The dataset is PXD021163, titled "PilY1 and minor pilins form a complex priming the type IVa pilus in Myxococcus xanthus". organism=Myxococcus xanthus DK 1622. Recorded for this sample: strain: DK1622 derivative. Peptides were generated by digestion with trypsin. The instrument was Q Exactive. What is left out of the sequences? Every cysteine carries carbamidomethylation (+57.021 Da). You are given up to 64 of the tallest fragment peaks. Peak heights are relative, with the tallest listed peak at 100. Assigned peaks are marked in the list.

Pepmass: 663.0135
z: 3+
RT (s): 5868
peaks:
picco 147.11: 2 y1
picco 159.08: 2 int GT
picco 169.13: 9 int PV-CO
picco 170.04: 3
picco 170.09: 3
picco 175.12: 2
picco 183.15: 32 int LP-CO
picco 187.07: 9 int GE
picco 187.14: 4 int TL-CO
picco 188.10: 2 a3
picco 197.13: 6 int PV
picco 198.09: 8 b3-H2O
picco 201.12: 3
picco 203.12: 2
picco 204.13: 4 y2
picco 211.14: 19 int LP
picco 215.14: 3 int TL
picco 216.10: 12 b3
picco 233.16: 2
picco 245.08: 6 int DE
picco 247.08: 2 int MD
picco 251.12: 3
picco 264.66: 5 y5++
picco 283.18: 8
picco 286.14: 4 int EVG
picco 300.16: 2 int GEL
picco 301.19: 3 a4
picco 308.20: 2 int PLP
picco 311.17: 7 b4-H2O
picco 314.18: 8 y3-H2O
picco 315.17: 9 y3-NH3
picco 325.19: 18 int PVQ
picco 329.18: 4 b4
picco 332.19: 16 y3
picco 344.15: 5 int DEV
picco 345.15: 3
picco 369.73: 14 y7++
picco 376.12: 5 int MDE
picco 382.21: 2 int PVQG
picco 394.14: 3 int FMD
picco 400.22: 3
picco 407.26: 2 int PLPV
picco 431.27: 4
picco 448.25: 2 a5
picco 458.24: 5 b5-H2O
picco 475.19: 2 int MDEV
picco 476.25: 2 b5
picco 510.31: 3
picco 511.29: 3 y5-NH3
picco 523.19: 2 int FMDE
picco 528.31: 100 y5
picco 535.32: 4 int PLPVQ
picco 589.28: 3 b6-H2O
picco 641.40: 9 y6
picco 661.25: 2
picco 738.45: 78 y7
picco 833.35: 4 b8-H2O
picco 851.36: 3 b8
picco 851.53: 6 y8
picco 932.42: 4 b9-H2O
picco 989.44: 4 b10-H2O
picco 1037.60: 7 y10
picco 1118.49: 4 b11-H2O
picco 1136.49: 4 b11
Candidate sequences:
#1 GGTLFMDEVGELPLPVQGK	99%
Chemical formula: C89H143N21O28S
Matched intensity: 92%
Bond coverage: 12 of 18
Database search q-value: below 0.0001
From protein: Sigma-54 dependent transcriptional regulator, Fis family (MXAN_4899, Q1D2R7)
Location: 228-246
Species: Myxococcus xanthus